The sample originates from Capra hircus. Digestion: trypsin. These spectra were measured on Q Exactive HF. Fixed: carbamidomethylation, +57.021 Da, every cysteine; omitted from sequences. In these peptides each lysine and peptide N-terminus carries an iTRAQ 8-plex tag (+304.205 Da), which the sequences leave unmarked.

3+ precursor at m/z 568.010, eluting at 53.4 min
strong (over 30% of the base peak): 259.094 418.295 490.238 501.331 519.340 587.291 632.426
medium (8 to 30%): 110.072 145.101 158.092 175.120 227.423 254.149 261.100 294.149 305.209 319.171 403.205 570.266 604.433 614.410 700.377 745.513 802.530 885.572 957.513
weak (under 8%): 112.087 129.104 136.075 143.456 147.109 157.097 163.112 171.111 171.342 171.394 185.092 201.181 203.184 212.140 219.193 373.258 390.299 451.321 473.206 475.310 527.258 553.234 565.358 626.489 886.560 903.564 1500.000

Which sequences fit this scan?
ITIIGTVLPSGGNR (confident)

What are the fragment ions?
m/z 587.291: y6
m/z 632.426: b3
m/z 418.295: b1
m/z 519.340: b2
m/z 490.238: y5
m/z 501.331: b2-H2O
m/z 700.377: y7
m/z 885.572: b6-H2O
m/z 294.149: y6^2
m/z 614.410: b3-H2O
m/z 802.530: b5
m/z 175.120: y1
m/z 745.513: b4
m/z 570.266: y6-NH3
m/z 604.433: a3
m/z 957.513: y10
m/z 158.092: y1-NH3
m/z 403.205: y4
m/z 903.564: b6
m/z 390.299: a1
m/z 157.097: internal-PS-CO
m/z 185.092: internal-PS
m/z 112.087: imm R-NH3
m/z 473.206: y5-NH3